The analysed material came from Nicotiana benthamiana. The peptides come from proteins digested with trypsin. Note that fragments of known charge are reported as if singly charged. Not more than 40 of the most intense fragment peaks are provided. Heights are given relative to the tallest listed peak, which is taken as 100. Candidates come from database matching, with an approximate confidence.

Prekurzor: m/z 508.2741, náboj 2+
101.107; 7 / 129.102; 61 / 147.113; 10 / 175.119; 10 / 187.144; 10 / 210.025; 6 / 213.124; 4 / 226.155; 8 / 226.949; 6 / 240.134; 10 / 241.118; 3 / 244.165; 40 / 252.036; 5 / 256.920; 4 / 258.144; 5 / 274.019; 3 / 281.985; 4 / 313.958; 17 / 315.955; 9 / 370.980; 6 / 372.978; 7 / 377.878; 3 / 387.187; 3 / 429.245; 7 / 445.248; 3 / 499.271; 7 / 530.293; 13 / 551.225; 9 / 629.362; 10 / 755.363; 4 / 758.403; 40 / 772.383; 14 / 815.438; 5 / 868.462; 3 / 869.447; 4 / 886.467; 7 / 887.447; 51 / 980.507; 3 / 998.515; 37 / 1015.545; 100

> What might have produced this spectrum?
{"KEEVTGQPK": "confident"}

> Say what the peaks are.
101.107 a1, 129.102 y1-H2O, 147.113 y1, 226.155 y2-H2O, 240.134 b2-H2O, 241.118 b2-NH3, 244.165 y2, 258.144 b2, 387.187 b3, 429.245 y4, 499.271 precursor-H2O++, 530.293 y5, 629.362 y6, 755.363 b7-NH3, 758.403 y7, 772.383 b7, 887.447 y8, 1015.545 precursor

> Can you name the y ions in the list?
y1, y2, y4, y5, y6, y7 and y8.

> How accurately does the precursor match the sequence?
The m/z calculates to 508.2746, so the error is -0.9 ppm.